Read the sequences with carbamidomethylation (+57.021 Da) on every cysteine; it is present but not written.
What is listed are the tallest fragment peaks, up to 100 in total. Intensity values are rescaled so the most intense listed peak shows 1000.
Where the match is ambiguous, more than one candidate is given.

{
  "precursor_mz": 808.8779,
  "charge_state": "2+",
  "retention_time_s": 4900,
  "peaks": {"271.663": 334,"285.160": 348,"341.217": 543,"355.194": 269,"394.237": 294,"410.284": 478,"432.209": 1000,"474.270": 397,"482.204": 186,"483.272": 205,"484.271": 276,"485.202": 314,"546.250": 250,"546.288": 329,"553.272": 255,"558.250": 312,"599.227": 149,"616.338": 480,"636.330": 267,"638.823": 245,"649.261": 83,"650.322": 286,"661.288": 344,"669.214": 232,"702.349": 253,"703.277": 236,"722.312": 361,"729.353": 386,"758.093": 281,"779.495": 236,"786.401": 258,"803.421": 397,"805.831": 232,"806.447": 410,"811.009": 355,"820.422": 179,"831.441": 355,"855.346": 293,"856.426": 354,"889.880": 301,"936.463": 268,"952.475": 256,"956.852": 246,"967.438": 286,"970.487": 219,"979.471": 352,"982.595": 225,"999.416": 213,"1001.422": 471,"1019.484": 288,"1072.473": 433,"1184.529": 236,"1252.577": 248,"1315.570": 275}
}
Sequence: [Acetyl]-IFELAFGYDKQED
Estimated confidence: about even, 40%
Lower-ranked matches: none in contention
Precursor neutral mass: 1615.741 Da
Explained peaks:
  285.160 b2-H2O
  432.209 b3
  616.338 b5
  722.312 y12-H2O++
  820.422 b7
  1001.422 y8
  1072.473 y9

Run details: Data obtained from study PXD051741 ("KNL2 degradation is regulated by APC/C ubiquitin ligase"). Species: Arabidopsis thaliana. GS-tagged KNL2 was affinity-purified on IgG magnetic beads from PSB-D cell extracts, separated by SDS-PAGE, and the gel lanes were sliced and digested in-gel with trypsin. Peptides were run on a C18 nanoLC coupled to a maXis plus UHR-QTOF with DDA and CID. Conditions of this sample: extract: IgG bead affinity purification, in-gel tryptic digest. Digestion: trypsin. The instrument in this experiment was maXis.